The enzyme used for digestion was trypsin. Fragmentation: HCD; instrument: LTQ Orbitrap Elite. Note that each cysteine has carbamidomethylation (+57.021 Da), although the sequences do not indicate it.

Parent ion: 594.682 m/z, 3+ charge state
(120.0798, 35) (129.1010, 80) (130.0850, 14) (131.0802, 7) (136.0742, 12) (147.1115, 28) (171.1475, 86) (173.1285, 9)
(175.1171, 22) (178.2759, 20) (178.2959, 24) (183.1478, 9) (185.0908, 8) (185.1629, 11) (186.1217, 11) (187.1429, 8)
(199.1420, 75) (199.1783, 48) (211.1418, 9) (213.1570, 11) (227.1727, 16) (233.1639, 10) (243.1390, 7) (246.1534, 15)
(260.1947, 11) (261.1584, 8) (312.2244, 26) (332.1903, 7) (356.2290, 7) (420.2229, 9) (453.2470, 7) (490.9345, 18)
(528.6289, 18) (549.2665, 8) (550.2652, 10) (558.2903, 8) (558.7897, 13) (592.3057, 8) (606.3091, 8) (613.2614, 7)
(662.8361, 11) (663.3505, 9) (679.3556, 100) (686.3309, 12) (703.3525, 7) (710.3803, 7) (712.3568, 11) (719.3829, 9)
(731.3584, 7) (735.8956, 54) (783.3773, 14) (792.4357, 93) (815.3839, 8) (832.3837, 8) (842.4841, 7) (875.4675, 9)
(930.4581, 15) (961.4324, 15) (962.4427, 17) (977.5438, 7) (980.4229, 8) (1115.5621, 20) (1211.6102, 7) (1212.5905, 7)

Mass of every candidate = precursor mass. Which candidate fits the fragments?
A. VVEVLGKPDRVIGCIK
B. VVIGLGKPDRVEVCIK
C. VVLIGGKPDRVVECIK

Choice C (VVLIGGKPDRVVECIK). Matched b and y ion counts: 5 for A, 8 for B and 10 for C.

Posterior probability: 99%
Peaks accounted for: 129.1010 y1-H2O; 130.0850 y1-NH3; 147.1115 y1; 171.1475 a2; 185.1629 internal-VL-CO; 186.1217 internal-GK; 199.1420 b2; 199.1783 internal-LI-CO; 213.1570 internal-VL; 227.1727 internal-LI; 260.1947 y2; 312.2244 b3; 420.2229 y3; 490.9345 y13+++; 528.6289 y14+++; 549.2665 y4; 558.2903 y9++; 679.3556 y12++; 735.8956 y13++; 792.4357 y14++; 1115.5621 y9